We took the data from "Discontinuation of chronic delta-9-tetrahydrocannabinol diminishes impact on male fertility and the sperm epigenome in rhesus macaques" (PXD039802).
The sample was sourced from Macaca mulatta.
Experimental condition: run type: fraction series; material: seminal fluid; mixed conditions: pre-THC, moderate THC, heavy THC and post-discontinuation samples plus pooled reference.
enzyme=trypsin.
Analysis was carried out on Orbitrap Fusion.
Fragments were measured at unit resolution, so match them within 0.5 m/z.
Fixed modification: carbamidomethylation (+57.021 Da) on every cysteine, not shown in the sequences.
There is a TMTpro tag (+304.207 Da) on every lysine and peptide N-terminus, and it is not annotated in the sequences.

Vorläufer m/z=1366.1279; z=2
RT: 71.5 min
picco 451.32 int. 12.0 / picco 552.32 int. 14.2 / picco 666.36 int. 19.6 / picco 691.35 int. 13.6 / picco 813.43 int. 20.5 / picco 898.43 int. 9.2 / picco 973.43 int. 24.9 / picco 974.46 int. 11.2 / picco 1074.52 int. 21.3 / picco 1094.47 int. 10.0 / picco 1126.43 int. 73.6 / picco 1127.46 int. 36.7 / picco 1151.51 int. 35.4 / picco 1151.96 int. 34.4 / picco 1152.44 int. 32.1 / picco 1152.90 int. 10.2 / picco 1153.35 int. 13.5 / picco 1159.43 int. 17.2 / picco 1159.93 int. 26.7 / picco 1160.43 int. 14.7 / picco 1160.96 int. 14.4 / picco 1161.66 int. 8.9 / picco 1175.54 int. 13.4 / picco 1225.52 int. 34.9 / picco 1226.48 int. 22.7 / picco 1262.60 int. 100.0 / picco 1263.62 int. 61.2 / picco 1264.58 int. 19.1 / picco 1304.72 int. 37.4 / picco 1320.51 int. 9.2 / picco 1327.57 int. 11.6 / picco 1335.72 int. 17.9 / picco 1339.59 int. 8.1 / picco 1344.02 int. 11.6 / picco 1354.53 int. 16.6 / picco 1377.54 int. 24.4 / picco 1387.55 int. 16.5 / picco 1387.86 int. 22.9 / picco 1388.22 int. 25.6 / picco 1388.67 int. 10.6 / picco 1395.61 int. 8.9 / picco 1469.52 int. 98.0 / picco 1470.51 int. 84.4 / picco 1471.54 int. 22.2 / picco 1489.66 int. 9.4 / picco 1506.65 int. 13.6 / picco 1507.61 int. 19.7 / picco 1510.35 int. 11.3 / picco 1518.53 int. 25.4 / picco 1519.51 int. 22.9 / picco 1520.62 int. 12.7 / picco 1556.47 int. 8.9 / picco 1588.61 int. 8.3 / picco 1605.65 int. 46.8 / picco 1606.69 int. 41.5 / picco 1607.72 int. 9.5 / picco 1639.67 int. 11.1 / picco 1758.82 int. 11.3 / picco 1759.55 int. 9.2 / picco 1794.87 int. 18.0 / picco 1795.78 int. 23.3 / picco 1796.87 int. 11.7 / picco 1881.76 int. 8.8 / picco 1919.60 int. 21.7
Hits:
1. SLGECCDVEDSTTCFNTK (secure)
Mods: only the fixed ones
Elemental formula: C99[13C]14H181N25[15N]4O42S3
Calculated monoisotopic mass: 2730.2432 Da
Bonds covered: 12 of 17
Protein match: Vitamin D-binding protein (GC, F6WR51)
Species: Macaca mulatta
Observed mass: 2730.241 Da
Order not shown by the fragments: S1-E4, C5-D7
Ions assigned: 451.32: y1; 552.32: y2; 666.36: y3; 691.35: b4; 813.43: y4; 973.43: y5; 974.46: y5 M+1; 1074.52: y6; 1126.43: b7; 1127.46: b7 M+1; 1175.54: y7; 1225.52: b8; 1226.48: b8 M+1; 1262.60: y8; 1263.62: y8 M+1; 1354.53: b9; 1377.54: y9; 1469.52: b10; 1470.51: b10 M+1; 1489.66: y10-NH3; 1506.65: y10; 1556.47: b11; 1605.65: y11; 1606.69: y11 M+1; 1639.67: b12-H2O; 1758.82: b13